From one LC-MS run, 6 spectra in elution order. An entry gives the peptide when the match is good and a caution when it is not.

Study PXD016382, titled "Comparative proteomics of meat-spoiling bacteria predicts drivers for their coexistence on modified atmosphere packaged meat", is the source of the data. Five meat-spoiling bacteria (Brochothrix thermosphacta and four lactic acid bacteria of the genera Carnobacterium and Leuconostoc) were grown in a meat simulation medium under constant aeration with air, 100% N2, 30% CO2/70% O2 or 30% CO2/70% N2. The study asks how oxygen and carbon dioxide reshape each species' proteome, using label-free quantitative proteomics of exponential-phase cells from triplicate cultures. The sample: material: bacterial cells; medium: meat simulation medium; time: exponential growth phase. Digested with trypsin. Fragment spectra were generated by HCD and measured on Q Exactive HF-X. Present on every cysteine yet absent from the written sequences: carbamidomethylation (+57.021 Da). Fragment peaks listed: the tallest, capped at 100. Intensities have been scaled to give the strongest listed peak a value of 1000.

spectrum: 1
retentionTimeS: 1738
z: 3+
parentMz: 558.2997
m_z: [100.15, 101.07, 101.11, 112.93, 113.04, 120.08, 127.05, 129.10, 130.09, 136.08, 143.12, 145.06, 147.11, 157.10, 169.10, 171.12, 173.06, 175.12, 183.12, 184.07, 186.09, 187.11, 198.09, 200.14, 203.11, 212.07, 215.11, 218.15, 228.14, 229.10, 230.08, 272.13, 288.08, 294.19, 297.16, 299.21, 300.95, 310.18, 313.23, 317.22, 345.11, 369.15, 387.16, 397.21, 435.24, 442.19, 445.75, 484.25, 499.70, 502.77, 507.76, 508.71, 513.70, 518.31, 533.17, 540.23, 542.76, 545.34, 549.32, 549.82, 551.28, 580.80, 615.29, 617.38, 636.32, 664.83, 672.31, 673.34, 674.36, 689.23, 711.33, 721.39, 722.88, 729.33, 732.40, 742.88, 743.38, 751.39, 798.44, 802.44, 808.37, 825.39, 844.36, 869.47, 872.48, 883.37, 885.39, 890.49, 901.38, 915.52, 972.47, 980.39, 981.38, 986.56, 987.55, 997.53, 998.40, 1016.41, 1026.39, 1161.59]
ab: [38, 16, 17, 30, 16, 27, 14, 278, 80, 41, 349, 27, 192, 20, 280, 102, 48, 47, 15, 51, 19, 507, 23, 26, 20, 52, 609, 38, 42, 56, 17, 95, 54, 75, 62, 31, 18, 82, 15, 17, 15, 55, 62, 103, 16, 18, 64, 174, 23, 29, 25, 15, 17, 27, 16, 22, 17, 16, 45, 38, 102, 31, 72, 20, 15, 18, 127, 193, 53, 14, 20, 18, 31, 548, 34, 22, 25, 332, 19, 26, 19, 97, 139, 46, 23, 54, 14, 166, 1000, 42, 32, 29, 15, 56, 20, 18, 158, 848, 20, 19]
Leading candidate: AVGVGQYQHDVSQKR with an M+1 precursor
Confidence: confident
Modifications: none
Monoisotopic mass: 1670.8489 Da
Assignments: {"175.12": "y1+", "518.31": "y4+", "617.38": "y5+", "732.40": "y6+", "869.47": "y7+", "435.24": "y7++", "997.53": "y8+", "580.80": "y9++", "673.34": "y11++", "722.88": "y12++", "751.39": "y13++", "171.12": "b2+", "228.14": "b3+", "636.32": "y10-NH3++", "664.83": "y11-NH3++", "742.88": "y13-NH3++", "143.12": "a2+", "200.14": "a3+", "101.07": "Q immonium", "101.11": "K immonium", "136.08": "Y immonium", "743.38": "y13-NH3++ iso1"}

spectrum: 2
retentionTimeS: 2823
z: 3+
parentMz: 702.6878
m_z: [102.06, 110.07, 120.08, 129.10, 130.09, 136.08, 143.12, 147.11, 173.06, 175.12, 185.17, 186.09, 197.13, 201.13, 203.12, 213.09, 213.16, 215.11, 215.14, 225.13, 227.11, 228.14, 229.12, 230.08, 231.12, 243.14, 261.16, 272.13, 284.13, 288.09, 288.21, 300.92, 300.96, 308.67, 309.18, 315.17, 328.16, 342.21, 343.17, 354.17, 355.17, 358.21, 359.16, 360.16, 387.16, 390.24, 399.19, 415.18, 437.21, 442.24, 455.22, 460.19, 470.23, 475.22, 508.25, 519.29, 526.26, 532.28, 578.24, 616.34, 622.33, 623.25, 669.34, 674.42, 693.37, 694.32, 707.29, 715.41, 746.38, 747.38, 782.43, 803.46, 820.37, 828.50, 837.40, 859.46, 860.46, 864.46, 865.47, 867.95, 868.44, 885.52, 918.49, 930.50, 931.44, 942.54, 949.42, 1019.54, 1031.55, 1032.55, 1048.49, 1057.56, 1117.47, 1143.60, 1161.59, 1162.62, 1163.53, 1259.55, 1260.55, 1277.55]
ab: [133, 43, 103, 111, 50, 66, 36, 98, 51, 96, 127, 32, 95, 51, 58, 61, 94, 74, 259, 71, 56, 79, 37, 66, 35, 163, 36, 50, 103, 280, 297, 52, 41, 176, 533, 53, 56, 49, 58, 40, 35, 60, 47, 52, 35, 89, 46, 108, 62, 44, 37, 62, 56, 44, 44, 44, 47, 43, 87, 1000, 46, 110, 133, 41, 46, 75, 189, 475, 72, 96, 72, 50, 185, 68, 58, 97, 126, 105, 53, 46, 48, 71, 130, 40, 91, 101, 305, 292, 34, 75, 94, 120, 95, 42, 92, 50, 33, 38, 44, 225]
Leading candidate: NYHYEIEVDGGIVPETAAK with an M+1 precursor
Confidence: confident
Modifications: none
Monoisotopic mass: 2104.0113 Da
Assignments: {"147.11": "y1+", "390.24": "y4+", "519.29": "y5+", "616.34": "y6+", "308.67": "y6++", "715.41": "y7+", "358.21": "y7++", "828.50": "y8+", "885.52": "y9+", "942.54": "y10+", "1057.56": "y11+", "415.18": "b3+", "578.24": "b4+", "707.29": "b5+", "820.37": "b6+", "949.42": "b7+", "475.22": "b7++", "1048.49": "b8+", "1163.53": "b9+", "1277.55": "b11+", "129.10": "y1-H2O+", "130.09": "y1-NH3+", "201.13": "y2-NH3+", "1259.55": "b11-H2O+", "1260.55": "b11-NH3+", "228.14": "int. GGI", "230.08": "int. DGG", "272.13": "int. VDG", "328.16": "int. PET", "342.21": "int. IEV", "343.17": "int. DGGI", "399.19": "int. PETA", "470.23": "int. PETAA", "102.06": "E immonium", "110.07": "H immonium", "136.08": "Y immonium"}

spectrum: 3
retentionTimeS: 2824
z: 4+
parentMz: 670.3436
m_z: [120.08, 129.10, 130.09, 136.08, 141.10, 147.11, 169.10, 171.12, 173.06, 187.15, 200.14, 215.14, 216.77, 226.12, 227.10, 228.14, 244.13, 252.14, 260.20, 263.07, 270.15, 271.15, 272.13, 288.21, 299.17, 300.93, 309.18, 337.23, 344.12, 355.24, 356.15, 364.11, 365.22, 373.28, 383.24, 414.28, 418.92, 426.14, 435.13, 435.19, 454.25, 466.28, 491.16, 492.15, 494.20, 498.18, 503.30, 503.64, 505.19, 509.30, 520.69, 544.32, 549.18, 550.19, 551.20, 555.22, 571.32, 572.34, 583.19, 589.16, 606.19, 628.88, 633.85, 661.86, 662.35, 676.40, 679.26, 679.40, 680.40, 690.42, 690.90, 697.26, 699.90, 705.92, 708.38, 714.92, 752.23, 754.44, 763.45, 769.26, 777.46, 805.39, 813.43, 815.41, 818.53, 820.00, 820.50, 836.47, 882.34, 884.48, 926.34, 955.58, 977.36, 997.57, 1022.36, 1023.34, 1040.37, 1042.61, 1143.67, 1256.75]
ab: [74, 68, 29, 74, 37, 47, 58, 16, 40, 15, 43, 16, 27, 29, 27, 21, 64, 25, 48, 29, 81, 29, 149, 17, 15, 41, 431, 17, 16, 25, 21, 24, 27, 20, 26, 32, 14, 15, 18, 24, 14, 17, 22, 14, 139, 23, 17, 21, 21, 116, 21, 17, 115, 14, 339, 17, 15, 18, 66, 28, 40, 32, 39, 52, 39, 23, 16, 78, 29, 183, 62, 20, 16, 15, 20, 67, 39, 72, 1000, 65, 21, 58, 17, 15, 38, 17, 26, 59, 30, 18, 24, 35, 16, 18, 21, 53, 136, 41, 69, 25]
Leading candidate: N(+0.98)GVYDM(+15.99)DNNIPATITSHKPGYLIK
Confidence: confident
Modifications: deamidation on N1 and oxidation on M6
Monoisotopic mass: 2677.3058 Da
Assignments: {"147.11": "y1+", "260.20": "y2+", "373.28": "y3+", "187.15": "y3++", "690.42": "y6+", "818.53": "y7+", "955.58": "y8+", "1042.61": "y9+", "1143.67": "y10+", "572.34": "y10++", "1256.75": "y11+", "628.88": "y11++", "679.40": "y12++", "714.92": "y13++", "763.45": "y14++", "509.30": "y14+++", "820.00": "y15++", "173.06": "b2+", "272.13": "b3+", "435.19": "b4+", "697.26": "b6+", "926.34": "b8+", "1040.37": "b9+", "129.10": "y1-H2O+", "130.09": "y1-NH3+", "705.92": "y13-H2O++", "754.44": "y14-H2O++", "1022.36": "b9-H2O+", "1023.34": "b9-NH3+", "244.13": "a3+", "141.10": "int. PA-CO", "169.10": "int. PA", "200.14": "int. NI-CO", "215.14": "int. TI", "228.14": "int. NI", "252.14": "int. PAT-H2O", "263.07": "int. DM(+15.99)", "270.15": "int. PAT", "344.12": "int. DNN", "383.24": "int. IPAT", "426.14": "int. YDM(+15.99)", "454.25": "int. TSHK", "491.16": "int. M(+15.99)DNN", "544.32": "int. PGYLI", "571.32": "int. PATITS", "136.08": "Y immonium", "820.50": "y15++ iso1"}

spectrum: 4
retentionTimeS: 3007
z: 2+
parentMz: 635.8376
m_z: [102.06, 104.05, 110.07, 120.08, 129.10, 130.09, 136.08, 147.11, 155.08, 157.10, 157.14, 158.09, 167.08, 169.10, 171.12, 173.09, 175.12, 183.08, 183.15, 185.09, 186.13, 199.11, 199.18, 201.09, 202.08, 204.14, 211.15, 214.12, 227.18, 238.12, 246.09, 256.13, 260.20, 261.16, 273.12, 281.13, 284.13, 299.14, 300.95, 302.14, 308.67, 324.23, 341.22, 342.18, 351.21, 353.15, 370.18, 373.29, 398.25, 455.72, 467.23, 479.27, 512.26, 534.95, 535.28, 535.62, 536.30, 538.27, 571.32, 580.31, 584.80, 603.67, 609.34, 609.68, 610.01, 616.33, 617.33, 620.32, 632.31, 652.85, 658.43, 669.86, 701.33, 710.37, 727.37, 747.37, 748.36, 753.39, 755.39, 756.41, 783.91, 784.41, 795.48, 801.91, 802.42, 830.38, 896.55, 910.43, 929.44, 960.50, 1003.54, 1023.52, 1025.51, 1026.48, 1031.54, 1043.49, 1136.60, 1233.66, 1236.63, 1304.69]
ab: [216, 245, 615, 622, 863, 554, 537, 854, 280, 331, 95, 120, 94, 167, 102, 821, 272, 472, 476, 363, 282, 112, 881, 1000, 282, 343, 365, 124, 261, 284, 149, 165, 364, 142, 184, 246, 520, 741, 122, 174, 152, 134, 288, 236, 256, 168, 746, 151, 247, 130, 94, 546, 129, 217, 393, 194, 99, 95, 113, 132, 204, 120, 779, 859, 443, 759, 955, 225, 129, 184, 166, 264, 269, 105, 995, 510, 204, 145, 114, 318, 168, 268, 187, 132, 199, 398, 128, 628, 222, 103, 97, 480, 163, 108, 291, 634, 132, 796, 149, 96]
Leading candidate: LINVEYTFDR with an M+1 precursor
Confidence: fairly confident
Modifications: none
Monoisotopic mass: 1268.6401 Da
Assignments: {"175.12": "y1+", "538.27": "y4+", "701.33": "y5+", "830.38": "y6+", "929.44": "y7+", "1043.49": "y8+", "227.18": "b2+", "341.22": "b3+", "158.09": "y1-NH3+", "273.12": "y2-NH3+", "199.18": "a2+", "102.06": "E immonium", "120.08": "F immonium", "136.08": "Y immonium"}

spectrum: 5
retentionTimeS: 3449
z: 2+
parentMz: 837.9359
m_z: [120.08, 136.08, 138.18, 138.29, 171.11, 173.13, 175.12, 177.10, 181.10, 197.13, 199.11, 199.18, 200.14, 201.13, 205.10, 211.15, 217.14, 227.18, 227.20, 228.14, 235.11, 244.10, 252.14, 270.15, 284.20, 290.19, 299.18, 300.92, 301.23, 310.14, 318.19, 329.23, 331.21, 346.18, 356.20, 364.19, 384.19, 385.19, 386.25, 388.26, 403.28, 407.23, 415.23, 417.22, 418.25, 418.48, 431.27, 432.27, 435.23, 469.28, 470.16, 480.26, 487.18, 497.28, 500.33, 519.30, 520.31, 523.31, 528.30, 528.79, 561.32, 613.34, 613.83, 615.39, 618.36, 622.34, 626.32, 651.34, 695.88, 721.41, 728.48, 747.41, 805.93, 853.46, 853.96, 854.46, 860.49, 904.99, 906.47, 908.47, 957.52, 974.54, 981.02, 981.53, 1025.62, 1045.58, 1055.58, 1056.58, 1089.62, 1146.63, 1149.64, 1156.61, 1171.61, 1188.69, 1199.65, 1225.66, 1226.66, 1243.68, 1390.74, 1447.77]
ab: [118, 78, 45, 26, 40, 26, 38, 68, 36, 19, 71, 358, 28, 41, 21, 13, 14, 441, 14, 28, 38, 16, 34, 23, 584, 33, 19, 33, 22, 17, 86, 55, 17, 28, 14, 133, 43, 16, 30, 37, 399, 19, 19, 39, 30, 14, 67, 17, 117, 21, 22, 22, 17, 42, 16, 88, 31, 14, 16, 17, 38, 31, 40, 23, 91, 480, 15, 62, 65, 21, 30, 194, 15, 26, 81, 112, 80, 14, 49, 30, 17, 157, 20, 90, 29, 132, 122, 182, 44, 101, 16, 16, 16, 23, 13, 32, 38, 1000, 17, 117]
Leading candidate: N(+0.98)GANEVDM(+15.99)VINIGALK
Confidence: doubtful
Assignments: {"388.26": "y4+", "615.39": "y6+", "728.48": "y7+", "1089.62": "y10+", "1188.69": "y11+", "244.10": "b3+", "487.18": "b5+", "470.16": "b5-NH3+", "805.93": "prec-CH4SO++"}

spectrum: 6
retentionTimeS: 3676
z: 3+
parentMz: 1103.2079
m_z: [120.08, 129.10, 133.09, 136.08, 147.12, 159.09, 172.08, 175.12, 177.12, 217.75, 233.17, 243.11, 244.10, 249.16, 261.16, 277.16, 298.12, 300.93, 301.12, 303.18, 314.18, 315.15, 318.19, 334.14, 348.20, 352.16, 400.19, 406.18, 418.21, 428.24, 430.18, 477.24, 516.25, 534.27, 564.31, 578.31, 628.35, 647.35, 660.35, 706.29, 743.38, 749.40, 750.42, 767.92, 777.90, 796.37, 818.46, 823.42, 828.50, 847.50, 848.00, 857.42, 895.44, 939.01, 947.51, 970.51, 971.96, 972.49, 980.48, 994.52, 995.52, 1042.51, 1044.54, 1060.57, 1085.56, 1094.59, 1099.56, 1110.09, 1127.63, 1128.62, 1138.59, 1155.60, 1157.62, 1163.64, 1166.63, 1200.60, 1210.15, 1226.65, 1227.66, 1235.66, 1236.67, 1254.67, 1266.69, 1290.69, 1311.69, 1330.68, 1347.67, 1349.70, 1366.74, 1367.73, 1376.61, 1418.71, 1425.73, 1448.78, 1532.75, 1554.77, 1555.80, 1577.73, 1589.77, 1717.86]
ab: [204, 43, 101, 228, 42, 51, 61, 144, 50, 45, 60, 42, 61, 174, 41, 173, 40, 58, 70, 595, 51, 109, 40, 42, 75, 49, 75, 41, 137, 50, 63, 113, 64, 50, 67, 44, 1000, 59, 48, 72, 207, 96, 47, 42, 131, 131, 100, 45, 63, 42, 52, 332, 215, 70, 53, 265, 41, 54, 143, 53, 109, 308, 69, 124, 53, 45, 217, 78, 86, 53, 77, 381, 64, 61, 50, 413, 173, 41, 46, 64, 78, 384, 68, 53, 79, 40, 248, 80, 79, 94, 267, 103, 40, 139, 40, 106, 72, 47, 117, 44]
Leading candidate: FTDRFEVFIVGNEYGNAFTELNDPIDQR with an M+1 precursor
Confidence: confident
Modifications: none
Monoisotopic mass: 3305.5629 Da
Assignments: {"175.12": "y1+", "303.18": "y2+", "418.21": "y3+", "628.35": "y5+", "743.38": "y6+", "857.42": "y7+", "970.51": "y8+", "1099.56": "y9+", "1200.60": "y10+", "1347.67": "y11+", "1418.71": "y12+", "1532.75": "y13+", "1589.77": "y14+", "796.37": "b6+", "895.44": "b7+", "1042.51": "b8+", "1155.60": "b9+", "1254.67": "b10+", "1311.69": "b11+", "1425.73": "b12+", "1554.77": "b13+", "777.90": "b13++", "980.48": "b17++", "477.24": "y8-NH3++", "647.35": "b11-H2O++", "971.96": "b17-NH3++", "172.08": "int. GN", "233.17": "int. FI-CO", "243.11": "int. GNA", "244.10": "int. NE", "261.16": "int. FI", "301.12": "int. GNE", "400.19": "int. VGNE", "406.18": "int. YGNA", "120.08": "F immonium", "136.08": "Y immonium"}